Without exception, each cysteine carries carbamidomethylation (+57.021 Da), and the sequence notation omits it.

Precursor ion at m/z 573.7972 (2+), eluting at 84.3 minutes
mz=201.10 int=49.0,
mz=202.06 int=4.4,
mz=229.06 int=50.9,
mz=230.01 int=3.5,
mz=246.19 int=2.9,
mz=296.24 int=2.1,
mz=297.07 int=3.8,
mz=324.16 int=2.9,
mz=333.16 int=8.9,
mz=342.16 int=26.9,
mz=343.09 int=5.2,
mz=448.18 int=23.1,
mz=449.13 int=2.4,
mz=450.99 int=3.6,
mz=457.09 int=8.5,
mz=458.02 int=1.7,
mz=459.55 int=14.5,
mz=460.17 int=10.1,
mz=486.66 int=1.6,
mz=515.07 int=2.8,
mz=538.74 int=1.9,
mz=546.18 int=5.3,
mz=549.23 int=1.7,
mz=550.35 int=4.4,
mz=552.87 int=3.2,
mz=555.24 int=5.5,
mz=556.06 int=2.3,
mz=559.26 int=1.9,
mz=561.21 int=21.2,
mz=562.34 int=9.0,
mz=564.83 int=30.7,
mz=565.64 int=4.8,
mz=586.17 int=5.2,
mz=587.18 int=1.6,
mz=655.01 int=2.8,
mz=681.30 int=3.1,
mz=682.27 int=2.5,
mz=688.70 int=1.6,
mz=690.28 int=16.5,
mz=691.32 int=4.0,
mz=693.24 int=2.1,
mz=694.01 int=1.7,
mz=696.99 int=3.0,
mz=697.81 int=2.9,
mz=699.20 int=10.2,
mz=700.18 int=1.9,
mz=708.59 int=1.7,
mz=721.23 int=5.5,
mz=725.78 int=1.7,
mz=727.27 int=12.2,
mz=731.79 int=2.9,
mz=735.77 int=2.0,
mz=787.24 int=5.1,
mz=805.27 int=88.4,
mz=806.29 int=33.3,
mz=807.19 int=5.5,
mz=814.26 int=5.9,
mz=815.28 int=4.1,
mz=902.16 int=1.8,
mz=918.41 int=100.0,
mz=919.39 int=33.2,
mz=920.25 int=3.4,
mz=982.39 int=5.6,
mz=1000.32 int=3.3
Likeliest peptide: DLLDEIDSVK
P(correct): 99%
Lower-ranked matches: none found
Modifications: none; Theoretical neutral mass: 1145.5816 Da; Mass error: -1.5 ppm; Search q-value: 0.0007; Protein: Uncharacterized protein (A0A220K8M7); Position in protein: 66-75; Measured neutral mass: 1145.580 Da; Residues whose order the peaks leave open: D1-L2
Ion assignments: y2 246.19, y3 333.16, y4 448.18, y5 561.21, y6 690.28, y7 805.27, y8 918.41, y8 2+ 459.55, b2 229.06, b3 342.16, b4 457.09, b5 586.17, b6 699.20, b7 814.26, b9 1000.32, y7-H2O 787.24, b3-H2O 324.16, b6-H2O 681.30, b9-H2O 982.39, a2 201.10, precursor-H2O 2+ 564.83, y4 isotope 449.13, b4 isotope 458.02, y5 isotope 562.34, b5 isotope 587.18, y6 isotope 691.32, b6 isotope 700.18, y7 isotope 806.29, y8 isotope 919.39

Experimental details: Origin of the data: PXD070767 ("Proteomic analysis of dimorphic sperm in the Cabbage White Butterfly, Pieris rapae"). Taxonomy: Pieris rapae rapae. Sample conditions: health: wild-caught adult male. The proteins were cleaved with trypsin. Measured on Orbitrap Fusion Lumos (CID). Fragment m/z values are accurate only to about 0.5.